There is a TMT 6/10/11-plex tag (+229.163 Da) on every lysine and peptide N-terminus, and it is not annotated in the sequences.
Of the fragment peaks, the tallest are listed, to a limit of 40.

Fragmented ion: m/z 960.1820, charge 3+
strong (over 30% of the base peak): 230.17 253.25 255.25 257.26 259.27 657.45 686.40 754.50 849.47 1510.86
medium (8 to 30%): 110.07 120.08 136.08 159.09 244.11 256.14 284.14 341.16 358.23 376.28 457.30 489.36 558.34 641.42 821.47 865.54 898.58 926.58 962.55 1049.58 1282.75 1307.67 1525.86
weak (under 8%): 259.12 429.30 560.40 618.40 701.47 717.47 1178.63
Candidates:
  QVTQYISEEPWGWYQPPAKL, 99%
Formula: C131[13C]8H202N28[15N]2O36
Calculated mass: 2877.5107 Da
Mass error: +4.7 ppm
Explained intensity: 61%
Cleavages seen: 13 of 19
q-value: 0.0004
Protein match: Aminoaldehyde dehydrogenase 2, peroxisomal (AMADH2, Q93YB2)
Protein positions: 484-503
Residues the ladder does not order: P10-Q15, K19-L20
Labelled peaks: immonium Y (136.08), immonium W (159.09), whole tag (230.17), internal-WG (244.11), internal-PW-CO (256.14), internal-PW (284.14), internal-PWG (341.16), b1 (358.23), a2 (429.30), b2 (457.30), y2 (489.36), b3 (558.34), y3 (560.40), y4 (657.45), b4 (686.40), y5 (754.50), a5 (821.47), b5 (849.47), y6-NH3 (865.54), b6 (962.55), b7 (1049.58), b8 (1178.63), b9 (1307.67)

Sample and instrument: The sample derives from Lathyrus oleraceus subsp. oleraceus. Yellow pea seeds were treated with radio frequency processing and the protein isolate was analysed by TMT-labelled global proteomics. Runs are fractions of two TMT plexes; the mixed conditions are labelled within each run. The digesting enzyme was trypsin. Spectra from Q Exactive.